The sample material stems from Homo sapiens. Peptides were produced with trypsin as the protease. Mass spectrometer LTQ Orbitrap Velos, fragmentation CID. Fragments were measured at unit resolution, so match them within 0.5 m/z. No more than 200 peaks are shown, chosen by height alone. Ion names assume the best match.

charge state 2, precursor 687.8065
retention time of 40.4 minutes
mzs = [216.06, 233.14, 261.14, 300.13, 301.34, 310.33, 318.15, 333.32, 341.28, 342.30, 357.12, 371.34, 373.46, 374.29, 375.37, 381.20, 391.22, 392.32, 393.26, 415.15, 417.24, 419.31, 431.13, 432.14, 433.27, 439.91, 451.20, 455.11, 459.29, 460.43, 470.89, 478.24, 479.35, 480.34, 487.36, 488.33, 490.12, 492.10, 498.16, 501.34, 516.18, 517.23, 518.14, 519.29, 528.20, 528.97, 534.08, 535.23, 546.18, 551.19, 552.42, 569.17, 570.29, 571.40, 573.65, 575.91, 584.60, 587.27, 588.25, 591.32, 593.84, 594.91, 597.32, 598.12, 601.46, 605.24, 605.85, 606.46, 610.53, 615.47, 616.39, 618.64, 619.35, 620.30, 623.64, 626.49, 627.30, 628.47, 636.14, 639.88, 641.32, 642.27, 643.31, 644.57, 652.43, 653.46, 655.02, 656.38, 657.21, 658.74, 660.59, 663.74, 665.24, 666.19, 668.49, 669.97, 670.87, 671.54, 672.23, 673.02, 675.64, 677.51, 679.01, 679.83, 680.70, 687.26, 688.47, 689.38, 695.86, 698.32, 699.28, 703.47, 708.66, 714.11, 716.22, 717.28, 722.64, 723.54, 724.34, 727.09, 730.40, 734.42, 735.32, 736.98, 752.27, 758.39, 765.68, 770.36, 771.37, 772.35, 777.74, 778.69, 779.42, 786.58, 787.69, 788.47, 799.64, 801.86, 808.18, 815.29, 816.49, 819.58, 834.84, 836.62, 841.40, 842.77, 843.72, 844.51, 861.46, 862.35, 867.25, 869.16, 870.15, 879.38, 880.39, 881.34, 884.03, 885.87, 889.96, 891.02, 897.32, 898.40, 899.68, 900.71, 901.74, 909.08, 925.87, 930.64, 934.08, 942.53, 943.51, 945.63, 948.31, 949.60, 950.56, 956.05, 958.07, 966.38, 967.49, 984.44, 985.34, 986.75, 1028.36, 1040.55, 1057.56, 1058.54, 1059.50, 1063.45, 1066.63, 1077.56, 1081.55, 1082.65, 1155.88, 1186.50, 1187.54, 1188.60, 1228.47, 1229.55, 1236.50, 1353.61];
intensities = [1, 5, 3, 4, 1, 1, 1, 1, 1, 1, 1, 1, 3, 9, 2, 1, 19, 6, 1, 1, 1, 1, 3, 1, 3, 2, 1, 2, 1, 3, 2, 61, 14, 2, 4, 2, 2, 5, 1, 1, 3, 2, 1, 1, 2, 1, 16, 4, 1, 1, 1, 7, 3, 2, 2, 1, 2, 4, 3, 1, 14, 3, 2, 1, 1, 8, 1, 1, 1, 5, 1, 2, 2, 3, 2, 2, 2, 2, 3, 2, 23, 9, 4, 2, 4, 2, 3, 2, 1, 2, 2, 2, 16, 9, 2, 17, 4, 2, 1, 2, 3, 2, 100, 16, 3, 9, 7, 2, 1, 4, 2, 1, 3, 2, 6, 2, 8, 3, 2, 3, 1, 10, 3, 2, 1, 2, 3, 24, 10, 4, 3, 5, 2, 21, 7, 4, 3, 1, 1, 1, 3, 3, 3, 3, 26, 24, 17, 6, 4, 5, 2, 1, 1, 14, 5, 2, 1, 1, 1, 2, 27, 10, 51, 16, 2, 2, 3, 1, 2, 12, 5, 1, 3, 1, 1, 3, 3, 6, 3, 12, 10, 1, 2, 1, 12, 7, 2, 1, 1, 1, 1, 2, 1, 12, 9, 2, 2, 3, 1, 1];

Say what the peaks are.
mz,ion
391.22,y3
478.24,y4
641.32,y5
770.36,y6
841.40,y7
942.53,y8
1057.56,y9
1186.50,y10
593.84,y10++
433.27,b4
534.08,b5
605.24,b6
734.42,b7
897.32,b8
984.44,b9
1228.47,b11
374.29,y3-NH3
300.13,b3-H2O
516.18,b5-H2O
587.27,b6-H2O
716.22,b7-H2O
879.38,b8-H2O
966.38,b9-H2O
679.01,parent-H2O++
375.37,y3-NH3 isotope
392.32,y3 isotope
479.35,y4 isotope
535.23,b5 isotope
642.27,y5 isotope
717.28,b7-H2O isotope
735.32,b7 isotope
771.37,y6 isotope
880.39,b8-H2O isotope
898.40,b8 isotope
943.51,y8 isotope
967.49,b9-H2O isotope
1058.54,y9 isotope
1187.54,y10 isotope

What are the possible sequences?
STEDTAEYSPFK
How sure: very high

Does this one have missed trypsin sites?
Zero missed sites.